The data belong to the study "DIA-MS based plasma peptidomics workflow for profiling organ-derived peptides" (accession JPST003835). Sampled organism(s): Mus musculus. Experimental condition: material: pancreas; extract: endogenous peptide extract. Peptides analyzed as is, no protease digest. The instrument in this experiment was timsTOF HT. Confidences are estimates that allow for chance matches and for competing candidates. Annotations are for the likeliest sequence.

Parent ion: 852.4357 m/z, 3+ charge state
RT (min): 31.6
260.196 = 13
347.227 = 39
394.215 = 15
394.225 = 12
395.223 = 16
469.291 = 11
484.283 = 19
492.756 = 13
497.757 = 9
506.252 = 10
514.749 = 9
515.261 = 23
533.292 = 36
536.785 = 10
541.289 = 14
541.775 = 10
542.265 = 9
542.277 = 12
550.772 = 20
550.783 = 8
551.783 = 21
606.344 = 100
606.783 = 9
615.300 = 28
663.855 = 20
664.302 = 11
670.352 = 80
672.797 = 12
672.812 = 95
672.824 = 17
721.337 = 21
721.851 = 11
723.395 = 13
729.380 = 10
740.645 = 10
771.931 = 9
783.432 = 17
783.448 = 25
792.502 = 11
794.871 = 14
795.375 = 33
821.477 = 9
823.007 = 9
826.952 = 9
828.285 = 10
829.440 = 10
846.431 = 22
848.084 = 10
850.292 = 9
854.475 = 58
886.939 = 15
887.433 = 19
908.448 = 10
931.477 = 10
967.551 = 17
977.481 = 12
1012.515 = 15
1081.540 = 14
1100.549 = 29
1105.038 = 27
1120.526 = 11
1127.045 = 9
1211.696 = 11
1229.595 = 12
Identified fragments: y2+ 260.196, y3+ 347.227, y5+ 533.292, y6+ 670.352, y7+ 783.432, y8+ 854.475, y9+ 967.551, y9++ 484.283, y11+ 1211.696, y11++ 606.344, y12++ 663.855, y20++ 1081.540, b4+ 394.215, b5+ 541.289, b10++ 515.261, b11+ 1100.549, b11++ 550.783, b12+ 1229.595, b12++ 615.300, b13++ 672.812, b14++ 721.337, b15++ 794.871, b17++ 886.939, b21++ 1105.038, b7-H2O+ 723.395, b10-H2O++ 506.252, b11-H2O++ 541.775, b11-NH3++ 542.265, b12-NH3++ 606.783, b13-NH3++ 664.302, precursor-H2O+++ 846.431, b11-H2O++ isotope 542.277, b17++ isotope 887.433
Leading candidate: GKAHFSISNSAEDPFIAIHADSKL
Match probability: 0.99
Not ruled out: none close
Elemental formula: C114H175N31O36
Precursor mass error: +1.4 ppm
Cleavages seen: 14 of 23
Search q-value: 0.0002
Stretches of unproven order: G1-H4, S6-S10, A20-D21, K23-L24